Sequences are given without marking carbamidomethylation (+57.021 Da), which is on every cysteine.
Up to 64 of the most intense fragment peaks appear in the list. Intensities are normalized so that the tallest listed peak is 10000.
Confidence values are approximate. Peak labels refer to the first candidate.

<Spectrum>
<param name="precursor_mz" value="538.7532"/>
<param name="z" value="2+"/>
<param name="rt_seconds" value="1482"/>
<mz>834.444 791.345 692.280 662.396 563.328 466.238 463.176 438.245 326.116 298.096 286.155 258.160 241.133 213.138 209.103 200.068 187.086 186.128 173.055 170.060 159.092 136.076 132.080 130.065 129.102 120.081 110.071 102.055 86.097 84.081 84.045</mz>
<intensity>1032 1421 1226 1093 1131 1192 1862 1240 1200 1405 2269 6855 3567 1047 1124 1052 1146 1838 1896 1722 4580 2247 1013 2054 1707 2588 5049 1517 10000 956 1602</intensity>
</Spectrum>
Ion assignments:
  326.116 y2+
  463.176 y3+
  692.280 y6+
  791.345 y7+
  286.155 b2+
  258.160 a2+
  110.071 imm(H)
  120.081 imm(F)
  159.092 imm(W)
Ranked matches:
1) WVVSAAHCF [0.80]

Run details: Organism: Homo sapiens. Sample conditions: material: neutrophil extracellular trap proteins (nuclease-released); treatment: PMA (phorbol 12-myristate 13-acetate); dose: 50 nM; time: 4 h stimulation; medium: RPMI 1640 with 2% human AB serum. The protease used was trypsin. Instrument | Q Exactive.